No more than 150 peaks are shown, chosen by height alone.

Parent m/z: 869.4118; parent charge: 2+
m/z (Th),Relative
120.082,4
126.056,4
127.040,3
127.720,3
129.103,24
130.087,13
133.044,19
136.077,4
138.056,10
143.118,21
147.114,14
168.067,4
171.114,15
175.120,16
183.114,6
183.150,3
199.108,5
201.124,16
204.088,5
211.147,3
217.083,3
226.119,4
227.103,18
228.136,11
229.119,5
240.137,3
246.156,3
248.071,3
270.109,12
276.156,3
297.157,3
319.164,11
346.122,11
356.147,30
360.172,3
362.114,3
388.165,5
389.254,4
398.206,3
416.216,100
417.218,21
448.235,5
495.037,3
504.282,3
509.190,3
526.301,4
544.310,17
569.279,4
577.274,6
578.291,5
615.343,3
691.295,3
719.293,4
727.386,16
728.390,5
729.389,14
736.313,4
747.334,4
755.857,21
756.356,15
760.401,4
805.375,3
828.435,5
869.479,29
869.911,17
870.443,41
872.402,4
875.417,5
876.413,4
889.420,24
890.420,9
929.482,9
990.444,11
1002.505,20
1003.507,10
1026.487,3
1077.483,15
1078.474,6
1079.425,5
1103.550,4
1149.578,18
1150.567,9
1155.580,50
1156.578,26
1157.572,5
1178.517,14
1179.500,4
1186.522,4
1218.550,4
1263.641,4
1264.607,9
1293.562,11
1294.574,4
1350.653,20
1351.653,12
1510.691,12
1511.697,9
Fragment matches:
* 416.216 = y4
* 889.420 = y8
* 129.103 = y1-H2O
* 755.857 = y13++
* 417.218 = y4 13C
* 1350.653 = y12
* 1002.505 = y9
* 133.044 = C(cam) immonium
* 1149.578 = y10
* 544.310 = y5
* 756.356 = y13++ 13C
* 729.389 = y7
* 147.114 = y1
* 130.087 = y1-NH3
* 270.109 = int(PGD)
* 1351.653 = y12 13C
* 1510.691 = y13
* 228.136 = b3
* 346.122 = int(C(+57.02)NA)
* 319.164 = y3
* 1003.507 = y9 13C
* 890.420 = y8 13C
* 1511.697 = y13 13C
* 388.165 = b4
* 736.313 = b7
* 526.301 = y5-H2O
* 120.082 = F immonium
* 747.334 = y13-NH3++
* 719.293 = b7-NH3
* 1263.641 = y11
* 872.402 = y8-NH3
* 360.172 = a4
* 805.375 = y14++
* 615.343 = y6
* 362.114 = int(C(+57.02)SN)
* 398.206 = y4-H2O
* 248.071 = int(C(+57.02)S)
Candidates, best first: {"AGVC(+57.02)SNFLC(+57.02)NAKPGDK": "confident"}
Modified residues: carbamidomethylation on C4 and carbamidomethylation on C9 | Elemental formula: C72H116N22O24S2 | Mass error: +6.7 ppm | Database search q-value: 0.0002 | Order not fixed by the main ion series: A1-G2, G14-D15

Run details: This one is from Arabidopsis thaliana. Sample conditions: strain: Col-0; genotype: wild type; material: seedlings (cotyledons); treatment: none (no lincomycin); time: 6 days after sowing; extract: soluble protein fraction. The digesting enzyme was trypsin. These spectra were measured on Q Exactive.